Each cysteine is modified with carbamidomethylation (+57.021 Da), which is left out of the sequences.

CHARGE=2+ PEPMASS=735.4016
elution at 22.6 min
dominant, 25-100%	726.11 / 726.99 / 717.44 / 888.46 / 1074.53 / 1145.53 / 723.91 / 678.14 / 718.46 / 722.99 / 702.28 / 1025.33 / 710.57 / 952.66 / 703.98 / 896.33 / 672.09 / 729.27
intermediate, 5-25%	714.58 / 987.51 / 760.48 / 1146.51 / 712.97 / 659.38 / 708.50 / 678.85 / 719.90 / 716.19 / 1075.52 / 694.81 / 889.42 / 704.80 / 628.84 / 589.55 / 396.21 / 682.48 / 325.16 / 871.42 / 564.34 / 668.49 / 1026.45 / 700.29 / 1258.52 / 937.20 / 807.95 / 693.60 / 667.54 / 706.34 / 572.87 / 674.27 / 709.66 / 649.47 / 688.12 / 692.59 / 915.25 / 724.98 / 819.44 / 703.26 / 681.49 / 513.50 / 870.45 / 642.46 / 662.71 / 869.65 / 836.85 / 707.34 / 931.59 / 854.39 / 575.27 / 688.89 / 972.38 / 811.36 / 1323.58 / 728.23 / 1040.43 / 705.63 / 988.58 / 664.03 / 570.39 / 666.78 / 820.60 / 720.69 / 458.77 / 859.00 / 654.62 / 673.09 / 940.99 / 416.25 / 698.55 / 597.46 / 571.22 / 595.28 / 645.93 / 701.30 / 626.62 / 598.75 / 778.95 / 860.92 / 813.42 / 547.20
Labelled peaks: 416.25 is y4, 659.38 is y6 +NE, 760.48 is y7 +T, 888.46 is y8 +Q, 987.51 is y9 +V, 1074.53 is y10 +S, 1145.53 is y11 +A, 325.16 is b3 +PNI, 396.21 is b4 +A, 811.36 is b8, 1323.58 is b13, 870.45 is y8-H2O, 871.42 is y8-NH3, 564.34 is b6-H2O, 726.11 is p-H2O^2, 889.42 is y8+i, 988.58 is y9+i, 1075.52 is y10+i, 1146.51 is y11+i
Matches:
1. PNIASVQTNEVGIK (confidence 99%)
PTMs: none
Molecular formula: C63H108N18O22
Precursor error: +0.1 ppm
Explained intensity: 27%
Bonds covered: 8 of 13
From protein: Carbamoyl-phosphate synthase [ammonia], mitochondrial (CPS1, A0A5F5PLR6)
Residues: 480-493
Neutral mass: 1468.789 Da
Specificity: one end was not made by the enzyme
Residues whose order the peaks leave open: P1-I3, N9-E10, V11-I13

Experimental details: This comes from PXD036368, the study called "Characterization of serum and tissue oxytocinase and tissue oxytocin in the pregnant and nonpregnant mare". Organism: Equus caballus. Proteolysis was carried out with trypsin. Data acquired on Orbitrap Fusion. The fragment scans are low resolution (about ±0.5 m/z).